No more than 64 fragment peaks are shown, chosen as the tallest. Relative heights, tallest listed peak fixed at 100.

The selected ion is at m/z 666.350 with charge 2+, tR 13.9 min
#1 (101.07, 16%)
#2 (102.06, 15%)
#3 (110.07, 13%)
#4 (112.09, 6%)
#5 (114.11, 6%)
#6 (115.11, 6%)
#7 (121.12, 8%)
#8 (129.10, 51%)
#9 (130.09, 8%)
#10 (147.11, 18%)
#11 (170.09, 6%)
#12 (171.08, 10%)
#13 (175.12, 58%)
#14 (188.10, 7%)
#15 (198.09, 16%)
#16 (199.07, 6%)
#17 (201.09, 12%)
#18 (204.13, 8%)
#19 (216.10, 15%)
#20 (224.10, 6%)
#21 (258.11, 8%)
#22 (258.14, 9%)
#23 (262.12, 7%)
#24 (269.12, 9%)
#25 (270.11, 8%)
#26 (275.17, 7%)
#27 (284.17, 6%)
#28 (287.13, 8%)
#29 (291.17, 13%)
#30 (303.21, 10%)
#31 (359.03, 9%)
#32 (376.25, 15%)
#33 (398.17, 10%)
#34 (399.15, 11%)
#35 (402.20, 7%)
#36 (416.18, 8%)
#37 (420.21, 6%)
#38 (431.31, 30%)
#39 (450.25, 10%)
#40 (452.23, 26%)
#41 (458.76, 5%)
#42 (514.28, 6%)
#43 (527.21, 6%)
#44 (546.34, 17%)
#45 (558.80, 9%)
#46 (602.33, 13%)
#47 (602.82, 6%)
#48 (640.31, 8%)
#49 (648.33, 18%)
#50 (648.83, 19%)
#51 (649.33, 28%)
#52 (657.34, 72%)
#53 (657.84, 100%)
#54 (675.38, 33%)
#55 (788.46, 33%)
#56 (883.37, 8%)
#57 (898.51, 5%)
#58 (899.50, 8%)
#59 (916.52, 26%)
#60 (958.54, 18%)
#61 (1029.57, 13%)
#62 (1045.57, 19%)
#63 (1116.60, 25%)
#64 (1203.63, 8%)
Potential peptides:
- QSAEQLEDKKR (secure)
Modified residues: none | Molecular formula: C54H94N18O21 | Monoisotopic mass: 1330.6841 Da | Matched intensity: 64% | Backbone bonds with an ion: 10 of 10 | Stretches of unproven order: none
Matched peaks: {"p-NH3++": 657.84, "p-H2O++": 657.34, "y_1+": 175.12, "y_6+": 788.46, "y_5+": 675.38, "y_3+": 431.31, "y_7+": 916.52, "y_9+": 1116.60, "y_8+": 1045.57, "y_4+": 546.34, "a_1+": 101.07, "b_2-H2O+": 198.09, "immonium E": 102.06, "b_2+": 216.10, "internal AE": 201.09, "b_4-NH3+": 399.15, "b_4-H2O+": 398.17, "y_2+": 303.21, "y_7-NH3++": 450.25, "b_3-H2O+": 269.12, "y_9++": 558.80, "y_7-NH3+": 899.50, "internal EQ": 258.11, "b_3+": 287.13, "y_10+": 1203.63, "b_8-H2O+": 883.37, "b_3-NH3+": 270.11, "b_4+": 416.18, "a_2+": 188.10, "b_5-NH3+": 527.21, "y_8-H2O++": 514.28, "b_2-NH3+": 199.07, "immonium R-NH3": 112.09, "y_7++": 458.76, "y_7-H2O+": 898.51}

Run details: Sample from Homo sapiens. Sample conditions: material: liver tissue; method: LC-MS/MS, Q Exactive HF. Protease used: trypsin. Peptides were fragmented with HCD.